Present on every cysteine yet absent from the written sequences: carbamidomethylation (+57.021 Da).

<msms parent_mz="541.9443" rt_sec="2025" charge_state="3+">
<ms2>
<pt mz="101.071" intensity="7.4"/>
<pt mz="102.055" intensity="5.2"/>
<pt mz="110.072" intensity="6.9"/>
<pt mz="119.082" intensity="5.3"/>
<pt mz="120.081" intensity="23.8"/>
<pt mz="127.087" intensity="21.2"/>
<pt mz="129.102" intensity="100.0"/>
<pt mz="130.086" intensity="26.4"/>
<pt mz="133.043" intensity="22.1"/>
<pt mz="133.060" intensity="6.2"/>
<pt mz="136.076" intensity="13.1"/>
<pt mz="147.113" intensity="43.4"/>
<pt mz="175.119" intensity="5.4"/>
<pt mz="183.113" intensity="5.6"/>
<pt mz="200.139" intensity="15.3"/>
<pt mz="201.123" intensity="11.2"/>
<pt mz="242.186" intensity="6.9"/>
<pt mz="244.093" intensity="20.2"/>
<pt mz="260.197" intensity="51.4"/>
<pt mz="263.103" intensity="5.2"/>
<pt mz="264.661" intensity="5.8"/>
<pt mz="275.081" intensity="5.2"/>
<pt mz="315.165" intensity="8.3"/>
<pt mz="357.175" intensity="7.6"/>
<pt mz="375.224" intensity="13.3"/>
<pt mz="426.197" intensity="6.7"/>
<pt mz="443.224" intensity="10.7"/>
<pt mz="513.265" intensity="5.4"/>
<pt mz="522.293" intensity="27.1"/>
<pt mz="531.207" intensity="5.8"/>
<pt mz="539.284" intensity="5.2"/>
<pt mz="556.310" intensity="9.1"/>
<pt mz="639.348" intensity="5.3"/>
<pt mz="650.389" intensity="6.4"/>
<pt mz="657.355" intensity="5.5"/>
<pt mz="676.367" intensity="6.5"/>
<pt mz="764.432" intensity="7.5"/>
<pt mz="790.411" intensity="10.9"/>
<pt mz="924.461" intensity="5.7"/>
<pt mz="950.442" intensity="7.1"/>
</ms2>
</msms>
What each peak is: no ion series assigned
Top hit: no confident match
Observed mass: 1622.811 Da

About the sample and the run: The biological source of the sample is Homo sapiens. Experimental condition: material: brain tumor tissue lysate; treatment: immunoprecipitation with anti-ANXA2 antibody; extract: ANXA2 immunoprecipitate, SDS-PAGE separated. Protease used: trypsin. Run on Q Exactive, fragmented with HCD.